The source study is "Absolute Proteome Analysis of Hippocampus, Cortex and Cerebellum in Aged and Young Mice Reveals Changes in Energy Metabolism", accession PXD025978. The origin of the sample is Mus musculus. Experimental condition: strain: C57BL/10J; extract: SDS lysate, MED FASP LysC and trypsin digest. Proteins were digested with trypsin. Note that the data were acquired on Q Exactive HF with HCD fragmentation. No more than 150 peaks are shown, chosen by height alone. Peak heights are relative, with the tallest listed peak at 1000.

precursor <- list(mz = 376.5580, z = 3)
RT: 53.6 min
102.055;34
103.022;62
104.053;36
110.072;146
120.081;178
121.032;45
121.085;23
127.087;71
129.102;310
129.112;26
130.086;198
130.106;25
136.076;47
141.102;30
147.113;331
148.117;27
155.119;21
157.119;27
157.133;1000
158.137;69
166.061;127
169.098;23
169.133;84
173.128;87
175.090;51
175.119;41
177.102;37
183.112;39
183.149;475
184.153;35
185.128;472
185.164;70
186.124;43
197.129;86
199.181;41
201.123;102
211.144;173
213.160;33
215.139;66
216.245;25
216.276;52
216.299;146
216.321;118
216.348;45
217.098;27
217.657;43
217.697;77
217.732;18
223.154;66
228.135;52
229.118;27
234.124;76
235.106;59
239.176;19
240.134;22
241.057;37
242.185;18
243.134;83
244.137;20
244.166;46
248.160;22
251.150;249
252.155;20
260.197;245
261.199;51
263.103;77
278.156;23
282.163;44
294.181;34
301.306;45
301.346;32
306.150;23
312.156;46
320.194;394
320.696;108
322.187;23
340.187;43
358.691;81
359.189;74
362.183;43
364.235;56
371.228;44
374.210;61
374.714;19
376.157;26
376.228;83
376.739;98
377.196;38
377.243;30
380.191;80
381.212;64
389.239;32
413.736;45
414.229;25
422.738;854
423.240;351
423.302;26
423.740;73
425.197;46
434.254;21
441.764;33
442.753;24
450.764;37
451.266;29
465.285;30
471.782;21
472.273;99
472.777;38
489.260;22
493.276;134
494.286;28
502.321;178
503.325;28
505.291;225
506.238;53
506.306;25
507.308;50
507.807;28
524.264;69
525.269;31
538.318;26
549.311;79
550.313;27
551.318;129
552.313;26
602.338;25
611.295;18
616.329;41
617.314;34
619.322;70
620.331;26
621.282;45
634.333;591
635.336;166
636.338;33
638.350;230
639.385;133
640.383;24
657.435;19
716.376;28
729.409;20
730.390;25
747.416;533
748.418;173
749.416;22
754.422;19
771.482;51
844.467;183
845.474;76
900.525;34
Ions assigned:
147.113 → y1 +K
278.156 → y2 +M
434.254 → y3 +R
505.291 → y4 +A
634.333 → y5 +E
747.416 → y6 +L
374.210 → y6²⁺
844.467 → y7 +P
422.738 → y7²⁺
282.163 → y7³⁺
472.273 → y8²⁺ +V
185.128 → b2 +AI
129.102 → y1-H2O
130.086 → y1-NH3
729.409 → y6-H2O
730.390 → y6-NH3
413.736 → y7-H2O²⁺
414.229 → y7-NH3²⁺
157.133 → a2
169.133 → internal VP-CO
183.149 → internal PL-CO
185.164 → internal IV-CO
197.129 → internal VP
211.144 → internal PL
213.160 → internal IV
215.139 → internal LE-CO
243.134 → internal LE
340.187 → internal PLE
102.055 → immonium E
104.053 → immonium M
129.112 → immonium R
130.106 → y1-H2O+i
148.117 → y1+i
158.137 → a2+i
184.153 → internal PL-CO+i
244.137 → internal LE+i
374.714 → y6²⁺+i
423.240 → y7²⁺+i
423.740 → y7²⁺+2i
472.777 → y8²⁺+i
635.336 → y5+i
636.338 → y5+2i
748.418 → y6+i
749.416 → y6+2i
845.474 → y7+i
Candidate sequences: {"AIVPLEARMK": "99%"}
PTMs: none
Precursor mass error: -1.0 ppm
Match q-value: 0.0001
From protein: Transcription elongation regulator 1 (Tcerg1, Q8CGF7)
Location: 657-666
Precursor neutral mass: 1126.652 Da
Probably co-isolated: LSGLSFK (2+), giving b2 201.123, y2 294.181, b4 371.228, y3 381.212, y5 551.318, y6 638.350